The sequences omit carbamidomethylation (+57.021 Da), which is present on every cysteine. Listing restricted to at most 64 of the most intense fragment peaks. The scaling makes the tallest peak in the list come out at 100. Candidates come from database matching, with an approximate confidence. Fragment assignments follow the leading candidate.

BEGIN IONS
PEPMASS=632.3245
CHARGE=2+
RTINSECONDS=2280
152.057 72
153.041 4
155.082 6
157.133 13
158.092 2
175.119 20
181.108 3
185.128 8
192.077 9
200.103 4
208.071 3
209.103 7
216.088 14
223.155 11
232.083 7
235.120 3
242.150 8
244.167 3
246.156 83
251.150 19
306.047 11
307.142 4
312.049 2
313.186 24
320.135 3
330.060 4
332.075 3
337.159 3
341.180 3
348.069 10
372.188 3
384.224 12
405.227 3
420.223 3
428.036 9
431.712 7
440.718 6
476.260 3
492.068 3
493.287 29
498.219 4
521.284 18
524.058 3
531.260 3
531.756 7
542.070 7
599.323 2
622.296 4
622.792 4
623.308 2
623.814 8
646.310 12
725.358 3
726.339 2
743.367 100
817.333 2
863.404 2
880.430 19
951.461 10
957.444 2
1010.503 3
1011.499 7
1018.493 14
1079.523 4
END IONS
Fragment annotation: 175.119 = y1 +R | 246.156 = y2 +A | 646.310 = y6 | 743.367 = y7 +P | 372.188 = y7++ | 880.430 = y8 +H | 440.718 = y8++ | 951.461 = y9 +A | 1079.523 = y10 +Q | 185.128 = b2 +AL | 313.186 = b3 +Q | 384.224 = b4 +A | 521.284 = b5 +H | 1018.493 = b10 | 158.092 = y1-NH3 | 725.358 = y7-H2O | 726.339 = y7-NH3 | 863.404 = y8-NH3 | 431.712 = y8-H2O++ | 531.260 = y10-H2O++ | 531.756 = y10-NH3++ | 157.133 = a2 | 493.287 = a5 | 623.814 = precursor-NH3++ | 155.082 = internal-PG | 181.108 = internal-AH-CO | 200.103 = internal-QA | 209.103 = internal-AH | 235.120 = internal-HP | 242.150 = internal-LQ | 337.159 = internal-QAH | 498.219 = internal-PGVED
Peptide call: ALQAHPGVEDAR (99%)
Error: -1.8 ppm
Matched intensity: 65%
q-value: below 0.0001
Species: Ruegeria pomeroyi

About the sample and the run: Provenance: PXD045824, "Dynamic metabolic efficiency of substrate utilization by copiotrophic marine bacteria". Organisms in this study: Alteromonas macleodii and Ruegeria pomeroyi DSS-3. Sample conditions: strain: DSS-3; material: cells; medium: glucose + acetate. Protein cleavage by trypsin. The experiment used Orbitrap Fusion as its mass spectrometer.